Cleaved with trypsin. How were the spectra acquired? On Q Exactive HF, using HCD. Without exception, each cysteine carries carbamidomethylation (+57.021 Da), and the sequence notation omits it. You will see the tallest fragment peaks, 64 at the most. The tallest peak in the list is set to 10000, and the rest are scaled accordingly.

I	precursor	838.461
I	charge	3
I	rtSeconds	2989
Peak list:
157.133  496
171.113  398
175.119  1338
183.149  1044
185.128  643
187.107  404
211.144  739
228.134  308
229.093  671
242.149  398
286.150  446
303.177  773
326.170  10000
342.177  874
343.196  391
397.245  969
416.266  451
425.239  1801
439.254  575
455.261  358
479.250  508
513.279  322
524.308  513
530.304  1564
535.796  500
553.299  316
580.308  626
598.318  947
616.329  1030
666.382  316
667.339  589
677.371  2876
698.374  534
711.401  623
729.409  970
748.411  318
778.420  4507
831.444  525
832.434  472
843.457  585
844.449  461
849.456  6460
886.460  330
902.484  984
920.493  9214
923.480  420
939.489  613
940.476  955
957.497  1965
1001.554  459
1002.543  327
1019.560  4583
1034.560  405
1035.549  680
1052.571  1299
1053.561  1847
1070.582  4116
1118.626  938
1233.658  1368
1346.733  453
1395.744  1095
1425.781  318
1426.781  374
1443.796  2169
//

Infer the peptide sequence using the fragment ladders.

The precursor, m/z 838.461 with charge state 3+, has neutral mass 2512.361 Da.

y ions, from the C-terminus, starting at water plus a proton (19.018):
y1 175.119: +156.101 = R
y2 303.177: +128.058 = Q
y4 530.304: +227.127 = a gap that may be A + R, or L/I + N, or Q + V (this step gives no order)
y5 677.371: +147.067 = F
y6 778.420: +101.049 = T
y7 849.456: +71.036 = A
y8 920.493: +71.037 = A
y9 1019.560: +99.067 = V
y10 1118.626: +99.066 = V
y11 1233.658: +115.032 = D
y12 1346.733: +113.075 = L/I
y13 1443.796: +97.063 = P
The last y ion falls 1069.57 short of MH+, which corresponds to a gap, not read here

b ladder from the N-terminus, baseline proton = 1.007:
b2 185.128: +184.121 = a gap that may be A + L/I (this step gives no order)
b3 242.149: +57.021 = G
b4 343.196: +101.047 = T
b 616.329: +273.133 = a gap that may be C(+57.02) + L/I (this step gives no order)
b 729.409: +113.080 = L/I
b 843.457: +114.048 = N
b 957.497: +114.040 = N
b 1070.582: +113.085 = L/I
b 1395.744: +325.162 = a gap, not read here

Partial sequence: {184.121}GT{273.133}LNNLPLDVVAATF{227.127}QR. L stands for leucine or isoleucine, which have the same mass.

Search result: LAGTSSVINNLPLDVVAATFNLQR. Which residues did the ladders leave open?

184.121: LA, 184.121 by calculation
273.133: SSV, 273.132 by calculation
227.127: NL, 227.127 by calculation
Total: 2512.365 Da calculated, 2512.361 Da from the precursor.

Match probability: 0.99
Peaks accounted for: 157.133: a2; 171.113: internal VA; 175.119: y1; 183.149: internal LP-CO; 185.128: b2; 187.107: internal SV; 211.144: internal LP; 228.134: internal IN; 229.093: internal NN; 242.149: b3; 286.150: y2-NH3; 303.177: y2; 326.170: internal PLD; 342.177: internal INN; 343.196: b4; 425.239: internal PLDV; 439.254: internal LPLD; 455.261: internal INNL; 513.279: y4-NH3; 524.308: internal PLDVV; 530.304: y4; 598.318: b7-H2O; 616.329: b7; 677.371: y5; 711.401: b8-H2O; 729.409: b8; 778.420: y6; 831.444: y7-H2O; 832.434: y7-NH3; 843.457: b9; 849.456: y7; 902.484: y8-H2O; 920.493: y8; 939.489: b10-H2O; 940.476: b10-NH3; 957.497: b10; 1001.554: y9-H2O; 1002.543: y9-NH3; 1019.560: y9; 1052.571: b11-H2O; 1053.561: b11-NH3; 1070.582: b11; 1118.626: y10; 1233.658: y11; 1346.733: y12; 1395.744: b14; 1425.781: y13-H2O; 1426.781: y13-H2O M+1; 1443.796: y13